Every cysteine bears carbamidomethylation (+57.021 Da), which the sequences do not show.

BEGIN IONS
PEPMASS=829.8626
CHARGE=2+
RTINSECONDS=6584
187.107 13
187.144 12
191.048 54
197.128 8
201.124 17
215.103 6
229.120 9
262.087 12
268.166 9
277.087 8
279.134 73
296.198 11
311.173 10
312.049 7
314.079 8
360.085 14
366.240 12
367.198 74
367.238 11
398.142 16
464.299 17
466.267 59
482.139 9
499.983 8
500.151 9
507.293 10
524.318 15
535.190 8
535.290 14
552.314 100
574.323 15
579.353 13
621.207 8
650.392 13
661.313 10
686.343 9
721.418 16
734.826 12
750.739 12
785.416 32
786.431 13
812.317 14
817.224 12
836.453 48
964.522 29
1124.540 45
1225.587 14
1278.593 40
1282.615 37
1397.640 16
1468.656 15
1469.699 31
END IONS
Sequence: [Carbamyl]-M[Oxidation]ADGTCQDAAIVGYK
Chance of being right: 99%
Elemental formula: C67H107N19O26S2; Calculated monoisotopic mass: 1657.7076 Da; Mass error: +1.8 ppm; Bonds covered: 12 of 14; Neutral mass: 1657.711 Da
Marked peaks:
191.05  b1
262.09  b2
367.20  y3
466.27  y4
535.19  b5
579.35  y5
650.39  y6
721.42  y7
836.45  y8
964.52  y9
1124.54  y10
1225.59  y11
1282.62  y12
1397.64  y13
1468.66  y14

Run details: Species: Homo sapiens. Conditions of this sample: run type: fraction series; material: cell lysate tryptic digest; method: 2D SCX-RP UHPLC-MS/MS, long gradients; fraction: SCX flow-through. Which fragmentation method? HCD.